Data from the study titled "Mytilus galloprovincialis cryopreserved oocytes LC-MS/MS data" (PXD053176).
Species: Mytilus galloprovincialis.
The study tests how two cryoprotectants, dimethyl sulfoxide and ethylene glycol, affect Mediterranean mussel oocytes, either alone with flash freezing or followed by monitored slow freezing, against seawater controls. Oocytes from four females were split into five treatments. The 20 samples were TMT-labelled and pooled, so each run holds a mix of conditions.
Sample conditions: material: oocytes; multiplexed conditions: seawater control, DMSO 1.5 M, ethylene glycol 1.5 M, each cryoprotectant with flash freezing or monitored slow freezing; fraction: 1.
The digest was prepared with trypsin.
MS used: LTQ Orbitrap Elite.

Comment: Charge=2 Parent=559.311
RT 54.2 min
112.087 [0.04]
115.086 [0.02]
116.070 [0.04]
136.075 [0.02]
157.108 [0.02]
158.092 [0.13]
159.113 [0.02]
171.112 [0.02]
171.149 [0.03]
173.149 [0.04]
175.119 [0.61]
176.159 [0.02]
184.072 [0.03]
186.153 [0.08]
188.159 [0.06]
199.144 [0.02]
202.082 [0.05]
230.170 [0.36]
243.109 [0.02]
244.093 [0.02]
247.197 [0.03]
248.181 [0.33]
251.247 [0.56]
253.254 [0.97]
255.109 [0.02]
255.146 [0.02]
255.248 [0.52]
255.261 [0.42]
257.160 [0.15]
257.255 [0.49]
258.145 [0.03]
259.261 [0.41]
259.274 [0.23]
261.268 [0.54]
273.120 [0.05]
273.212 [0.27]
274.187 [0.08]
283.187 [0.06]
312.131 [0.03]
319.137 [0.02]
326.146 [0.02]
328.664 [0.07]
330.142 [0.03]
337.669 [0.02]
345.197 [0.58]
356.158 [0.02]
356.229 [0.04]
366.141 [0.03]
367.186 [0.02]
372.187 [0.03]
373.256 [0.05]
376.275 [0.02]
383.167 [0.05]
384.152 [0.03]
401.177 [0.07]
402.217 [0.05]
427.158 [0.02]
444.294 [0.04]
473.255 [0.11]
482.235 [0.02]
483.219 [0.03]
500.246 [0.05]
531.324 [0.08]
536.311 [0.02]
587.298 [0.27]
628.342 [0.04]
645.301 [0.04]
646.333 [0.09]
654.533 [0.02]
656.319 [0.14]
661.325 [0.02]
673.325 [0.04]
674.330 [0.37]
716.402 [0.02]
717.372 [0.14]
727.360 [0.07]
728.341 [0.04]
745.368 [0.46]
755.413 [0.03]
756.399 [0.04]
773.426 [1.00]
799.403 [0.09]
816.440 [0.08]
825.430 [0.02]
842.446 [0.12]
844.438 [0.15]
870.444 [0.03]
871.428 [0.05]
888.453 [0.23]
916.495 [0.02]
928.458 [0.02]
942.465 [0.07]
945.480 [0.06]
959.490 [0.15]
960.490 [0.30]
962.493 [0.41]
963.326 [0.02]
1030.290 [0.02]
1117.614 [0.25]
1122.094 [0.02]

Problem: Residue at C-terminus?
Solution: Arginine, symbol R.

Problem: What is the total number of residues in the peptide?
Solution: 9 amino acid residues.

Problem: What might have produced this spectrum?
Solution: (tmt)-N(deam)GANSAVVR
Confidence in the match: very high, 99%

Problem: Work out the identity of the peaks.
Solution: 112.087 -> imm(R-NH3), 157.108 -> y1-H2O, 158.092 -> y1-NH3, 175.119 -> y1, 230.170 -> cleaved tag, 243.109 -> internal GAN, 255.109 -> internal ANS-H2O, 257.160 -> y2-NH3, 258.145 -> internal SAV, 273.120 -> internal ANS, 274.187 -> y2, 330.142 -> internal GANS, 345.197 -> b1, 356.229 -> y3-NH3, 372.187 -> internal NSAV, 373.256 -> y3, 402.217 -> b2, 444.294 -> y4, 473.255 -> b3, 531.324 -> y5, 587.298 -> b4, 628.342 -> y6-NH3, 646.333 -> a5, 656.319 -> b5-H2O, 674.330 -> b5, 716.402 -> y7, 717.372 -> a6, 727.360 -> b6-H2O, 728.341 -> b6-NH3, 745.368 -> b6, 755.413 -> y8-H2O, 756.399 -> y8-NH3, 773.426 -> y8, 816.440 -> a7, 844.438 -> b7, 1117.614 -> precursor

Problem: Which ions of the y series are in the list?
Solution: y1, y2, y3, y4, y5, y7 and y8.

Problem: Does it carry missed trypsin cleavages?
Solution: Zero missed sites.